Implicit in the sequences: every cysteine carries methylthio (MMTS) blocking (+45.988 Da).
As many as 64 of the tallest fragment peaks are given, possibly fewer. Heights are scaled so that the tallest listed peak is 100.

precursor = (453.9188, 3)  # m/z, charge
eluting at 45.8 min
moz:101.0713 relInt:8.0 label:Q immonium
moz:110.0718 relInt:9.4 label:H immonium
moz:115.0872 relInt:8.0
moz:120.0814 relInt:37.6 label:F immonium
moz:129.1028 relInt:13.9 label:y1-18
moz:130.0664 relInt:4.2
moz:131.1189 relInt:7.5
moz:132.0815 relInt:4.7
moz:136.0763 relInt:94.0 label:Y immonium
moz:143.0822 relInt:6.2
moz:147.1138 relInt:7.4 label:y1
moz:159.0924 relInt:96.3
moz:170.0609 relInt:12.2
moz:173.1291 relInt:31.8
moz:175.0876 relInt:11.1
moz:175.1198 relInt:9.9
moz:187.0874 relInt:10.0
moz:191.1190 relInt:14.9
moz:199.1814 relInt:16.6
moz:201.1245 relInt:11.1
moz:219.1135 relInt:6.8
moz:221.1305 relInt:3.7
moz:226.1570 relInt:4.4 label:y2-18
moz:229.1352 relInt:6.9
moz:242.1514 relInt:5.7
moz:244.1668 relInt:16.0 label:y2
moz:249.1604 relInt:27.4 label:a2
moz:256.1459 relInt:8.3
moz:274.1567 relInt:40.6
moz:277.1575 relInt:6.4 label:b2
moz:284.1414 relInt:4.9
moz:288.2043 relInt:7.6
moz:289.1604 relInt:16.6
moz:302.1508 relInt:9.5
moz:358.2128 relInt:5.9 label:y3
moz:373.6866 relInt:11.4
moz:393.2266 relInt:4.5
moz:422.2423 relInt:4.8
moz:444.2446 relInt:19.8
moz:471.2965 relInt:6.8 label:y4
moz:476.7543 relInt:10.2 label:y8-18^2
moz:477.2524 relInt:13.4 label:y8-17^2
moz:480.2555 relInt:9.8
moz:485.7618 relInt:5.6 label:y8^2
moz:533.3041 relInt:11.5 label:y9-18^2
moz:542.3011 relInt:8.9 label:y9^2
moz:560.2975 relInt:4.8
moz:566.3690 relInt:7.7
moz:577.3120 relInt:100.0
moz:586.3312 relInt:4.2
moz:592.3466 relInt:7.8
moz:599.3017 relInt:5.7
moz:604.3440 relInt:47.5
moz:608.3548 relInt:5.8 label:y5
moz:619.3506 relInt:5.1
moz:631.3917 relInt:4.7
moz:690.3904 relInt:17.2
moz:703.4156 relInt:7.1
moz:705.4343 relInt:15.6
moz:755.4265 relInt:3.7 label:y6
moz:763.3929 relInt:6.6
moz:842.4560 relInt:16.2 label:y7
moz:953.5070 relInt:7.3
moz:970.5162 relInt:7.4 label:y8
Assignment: YLIQSFHLNPK
Conf.: 99%
Theoretical neutral mass: 1358.7347 Da | Precursor mass error: -0.1 ppm | Intensity explained: 33% | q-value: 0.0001 | Measured neutral mass: 1358.735 Da | Order taken from the database: Y1-L2

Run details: Source species: Saccharomyces cerevisiae. Sample conditions: material: mitochondria; method: Orbitrap Exploris 480, DDA positive mode. Proteins were digested with trypsin.